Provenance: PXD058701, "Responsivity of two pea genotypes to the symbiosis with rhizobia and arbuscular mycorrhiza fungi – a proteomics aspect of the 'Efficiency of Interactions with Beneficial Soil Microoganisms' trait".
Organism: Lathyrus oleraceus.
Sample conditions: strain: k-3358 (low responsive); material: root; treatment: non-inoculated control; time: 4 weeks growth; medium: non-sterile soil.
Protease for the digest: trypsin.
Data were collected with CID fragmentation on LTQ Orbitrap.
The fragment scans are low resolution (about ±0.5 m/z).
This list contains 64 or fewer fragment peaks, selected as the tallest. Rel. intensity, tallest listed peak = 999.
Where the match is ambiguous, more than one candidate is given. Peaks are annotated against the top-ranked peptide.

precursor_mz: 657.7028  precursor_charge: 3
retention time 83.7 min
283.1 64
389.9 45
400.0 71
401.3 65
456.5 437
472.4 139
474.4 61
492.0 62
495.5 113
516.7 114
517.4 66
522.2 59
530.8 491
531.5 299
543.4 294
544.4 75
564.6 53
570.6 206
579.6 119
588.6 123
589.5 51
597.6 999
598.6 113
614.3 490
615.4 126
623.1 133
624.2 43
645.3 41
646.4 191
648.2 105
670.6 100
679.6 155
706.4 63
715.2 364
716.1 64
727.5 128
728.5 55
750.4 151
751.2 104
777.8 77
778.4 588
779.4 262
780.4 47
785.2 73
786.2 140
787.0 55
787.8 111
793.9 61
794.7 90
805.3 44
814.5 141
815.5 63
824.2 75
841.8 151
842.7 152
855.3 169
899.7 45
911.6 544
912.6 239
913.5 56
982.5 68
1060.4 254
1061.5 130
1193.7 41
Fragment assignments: b6++ = 389.9 | y3 = 401.3 | y9++ = 456.5 | y4 = 472.4 | y10++ = 492.0 | b8++ = 495.5 | b9++ = 530.8 | y5 = 543.4 | y5 M+1 = 544.4 | y16+++ or b10-H2O++ = 570.6 | b10++ = 579.6 | y12++ = 597.6 | y6 = 614.3 | y6 M+1 = 615.4 | b11++ = 623.1 | b12++ = 679.6 | b13++ = 715.2 | y7 = 727.5 | y7 M+1 = 728.5 | b14++ or a6 = 750.4 | b6 = 778.4 | b6 M+1 = 779.4 | b15++ = 786.2 | y8 = 814.5 | y8 M+1 = 815.5 | b16++ = 842.7 | y16++ = 855.3 | y9 = 911.6 | y9 M+1 = 912.6 | y10 = 982.5 | b9 = 1060.4 | b9 M+1 = 1061.5 | y12 = 1193.7
Best match: YVHQHIPNAPSLAAALIR
Confidence in the match: secure, 99%
Runners-up: n/a
PTMs: none
Molecular formula: C90H143N27O23
Mass error: +0.8 ppm
Cleavages seen: 11 of 17
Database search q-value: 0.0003
Protein match: Peroxidase (KIW84_075354, A0A9D4VTQ5)
Precursor neutral mass: 1970.087 Da